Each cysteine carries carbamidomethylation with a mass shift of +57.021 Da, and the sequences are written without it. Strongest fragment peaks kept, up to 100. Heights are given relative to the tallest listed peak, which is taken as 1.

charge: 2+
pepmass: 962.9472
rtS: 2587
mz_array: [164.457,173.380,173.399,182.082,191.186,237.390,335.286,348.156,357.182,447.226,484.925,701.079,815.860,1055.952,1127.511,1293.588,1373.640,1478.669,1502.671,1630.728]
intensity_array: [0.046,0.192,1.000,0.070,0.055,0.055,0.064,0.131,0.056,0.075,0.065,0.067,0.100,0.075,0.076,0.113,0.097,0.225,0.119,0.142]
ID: EAFVGQWFDHGVEAGLY
How sure: highly likely, 90%
PTMs: none
Elemental formula: C91H121N21O26
Monoisotopic mass: 1923.8792 Da
Precursor mass error: +0.4 ppm
Matched intensity: 38%
Bond coverage: 7 of 16
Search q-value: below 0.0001
Protein match: Leucine-binding protein domain-containing protein (FEAC_21700, A0A0D8FSZ8)
Residues: 66-82
Observed mass: 1923.880 Da
Cleavage: one end was not made by the enzyme
Annotated peaks: 182.08 is y1+, 1293.59 is y11+, 1478.67 is y13+, 348.16 is b3+, 447.23 is b4+, 1373.64 is b12+, 1502.67 is b13+, 1630.73 is b15+, 815.86 is b15++

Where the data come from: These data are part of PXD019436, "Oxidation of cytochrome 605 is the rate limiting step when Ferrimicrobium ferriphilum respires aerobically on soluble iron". Biological source: Ferrimicrobium acidiphilum DSM 19497. Proteins were digested with trypsin. The instrument was Orbitrap Fusion, and the fragmentation method was HCD.